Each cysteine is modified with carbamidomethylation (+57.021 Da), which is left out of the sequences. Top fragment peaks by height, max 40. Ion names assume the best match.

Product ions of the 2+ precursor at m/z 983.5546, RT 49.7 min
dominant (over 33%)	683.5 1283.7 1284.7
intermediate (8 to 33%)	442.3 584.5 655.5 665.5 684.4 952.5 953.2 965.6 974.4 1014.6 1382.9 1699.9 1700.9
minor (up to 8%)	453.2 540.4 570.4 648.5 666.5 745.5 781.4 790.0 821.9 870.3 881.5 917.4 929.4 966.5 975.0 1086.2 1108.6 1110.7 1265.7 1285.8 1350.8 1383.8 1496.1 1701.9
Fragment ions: 1283.7 y13, 683.5 b7, 1284.7 y13 M+1, 1014.6 y10, 1382.9 y14, 974.4 prec-H2O++, 655.5 a7, 952.5 b10, 684.4 b7 M+1, 584.5 b6, 665.5 b7-H2O, 745.5 y7, 1350.8 b14, 1265.7 y13-H2O, 1383.8 y14 M+1, 790.0 y16-H2O++, 917.4 y9, 881.5 b9
Hits:
1. KLGATLVPTAPGDEAASLVR	0.90
Modifications: none | Formula: C86H148N24O28 | Intensity explained: 73% | Cleavages seen: 7 of 19 | From protein: NADH dehydrogenase subunit G (H641_05913, U1GDW7) | Precursor neutral mass: 1965.095 Da

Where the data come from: Origin (species): Cutibacterium granulosum DSM 20700. Proteins were proteolysed with trypsin. Fragment spectra were generated by CID and measured on Orbitrap Fusion Lumos. Low-resolution MS/MS; allow 0.5 m/z on fragment masses.